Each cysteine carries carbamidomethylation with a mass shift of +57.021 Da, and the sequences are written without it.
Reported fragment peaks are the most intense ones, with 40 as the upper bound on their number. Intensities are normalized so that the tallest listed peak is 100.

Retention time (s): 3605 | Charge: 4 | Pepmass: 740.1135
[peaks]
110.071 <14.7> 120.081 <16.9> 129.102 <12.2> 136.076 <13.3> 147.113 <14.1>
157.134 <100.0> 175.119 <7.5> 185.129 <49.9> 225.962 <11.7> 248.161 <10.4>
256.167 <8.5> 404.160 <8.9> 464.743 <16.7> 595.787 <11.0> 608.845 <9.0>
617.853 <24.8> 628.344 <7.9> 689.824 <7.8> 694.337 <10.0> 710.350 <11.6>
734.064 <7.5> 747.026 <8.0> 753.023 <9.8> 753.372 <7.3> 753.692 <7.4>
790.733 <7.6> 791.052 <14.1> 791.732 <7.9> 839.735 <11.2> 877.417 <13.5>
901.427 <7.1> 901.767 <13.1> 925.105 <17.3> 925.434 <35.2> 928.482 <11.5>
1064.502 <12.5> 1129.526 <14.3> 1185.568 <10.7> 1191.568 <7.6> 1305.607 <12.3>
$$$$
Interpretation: AIAGQM[+15.9949]LESGDHTLLVDFDSHLDDITK
Est. probability: 90%
Intensity explained: 68%
Cleavages seen: 11 of 26
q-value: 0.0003
Protein match: ER membrane protein complex subunit 9 (EMC9, A0A2U9D2K1)
Location: 157-183
Protein's organism: Scophthalmus maximus
Measured neutral mass: 2956.425 Da
Residues whose order the peaks leave open: A1-I2, G4-Q5, S9-V16, F18-D19, S20-I25
Matched peaks: H immonium (110.071); F immonium (120.081); y1-H2O (129.102); y1 (147.113); a2 (157.134); b2 (185.129); y2 (248.161); b3 (256.167); int. AGQM[+15.9949] (404.160); y8++ (464.743); y10++ (595.787); y20+++ (753.023); y21+++ (790.733); y22+++ (839.735); y24+++ (901.427); y24+++ 13C (901.767); y25+++ (925.105); y25+++ 13C (925.434); y8 (928.482); y19++ (1064.502); y21++ (1185.568); y11 (1305.607)

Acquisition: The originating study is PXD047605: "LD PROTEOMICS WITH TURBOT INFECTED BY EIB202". Sample organism: Scophthalmus maximus. Sample conditions: material: liver lipid droplets; time: 48 hours post-injection; treatment: PBS injection (control). Proteins were digested with trypsin. Instrument = Q Exactive HF; fragmentation = HCD.